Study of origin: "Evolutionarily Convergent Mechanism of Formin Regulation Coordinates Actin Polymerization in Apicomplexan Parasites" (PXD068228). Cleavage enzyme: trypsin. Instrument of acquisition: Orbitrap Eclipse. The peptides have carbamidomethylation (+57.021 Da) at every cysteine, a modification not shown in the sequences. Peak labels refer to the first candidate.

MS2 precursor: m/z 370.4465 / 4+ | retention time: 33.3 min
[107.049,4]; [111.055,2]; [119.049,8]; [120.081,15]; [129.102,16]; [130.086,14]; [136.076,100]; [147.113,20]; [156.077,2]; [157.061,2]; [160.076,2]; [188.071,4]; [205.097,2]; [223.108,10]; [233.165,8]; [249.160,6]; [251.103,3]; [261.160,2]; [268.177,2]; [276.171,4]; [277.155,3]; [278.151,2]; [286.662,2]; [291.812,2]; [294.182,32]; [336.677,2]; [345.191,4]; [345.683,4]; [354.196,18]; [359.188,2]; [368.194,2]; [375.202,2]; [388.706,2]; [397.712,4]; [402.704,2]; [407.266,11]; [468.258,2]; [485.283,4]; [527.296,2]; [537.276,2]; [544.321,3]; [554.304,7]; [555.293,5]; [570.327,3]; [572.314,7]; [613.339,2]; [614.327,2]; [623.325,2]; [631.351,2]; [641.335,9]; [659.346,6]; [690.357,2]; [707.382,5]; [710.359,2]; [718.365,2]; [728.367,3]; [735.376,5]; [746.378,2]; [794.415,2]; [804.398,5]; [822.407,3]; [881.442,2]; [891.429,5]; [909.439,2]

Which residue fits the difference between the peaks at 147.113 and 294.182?
gap=147.069; residue=phenylalanine (F); residue mass=147.068

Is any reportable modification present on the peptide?
None.

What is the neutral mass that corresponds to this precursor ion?
It is 1477.757 Da, since (m/z − 1.00728) × 4 gives that value.

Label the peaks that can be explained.
147.113 (y1); 294.182 (y2); 407.266 (y3); 570.327 (y4); 485.283 (b4); 572.314 (b5); 286.662 (b5++); 735.376 (b6); 368.194 (b6++); 822.407 (b7); 909.439 (b8); 129.102 (y1-H2O); 130.086 (y1-NH3); 276.171 (y2-H2O); 277.155 (y2-NH3); 268.177 (b2-NH3); 468.258 (b4-NH3); 554.304 (b5-H2O); 555.293 (b5-NH3); 278.151 (b5-NH3++); 359.188 (b6-H2O++); 804.398 (b7-H2O); 402.704 (b7-H2O++); 891.429 (b8-H2O); 544.321 (a5); 707.382 (a6); 794.415 (a7); 881.442 (a8); 223.108 (internal SY-CO); 233.165 (internal IF-CO); 251.103 (internal SY); 261.160 (internal IF); 120.081 (F immonium); 136.076 (Y immonium)

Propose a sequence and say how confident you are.
KRAESYSSYIFK (confidence 99%)

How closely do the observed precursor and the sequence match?
The computed m/z is 370.4464; the error is therefore +0.2 ppm.

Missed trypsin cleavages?
The missed-cleavage count is 2, with no cut after K1 and R2.

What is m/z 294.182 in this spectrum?
Peak at m/z 294.182, assigned y2: the last 2 residues (FK), charge 1+.

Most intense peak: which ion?
That's Y immonium at m/z 136.076, in other words the immonium ion of tyrosine.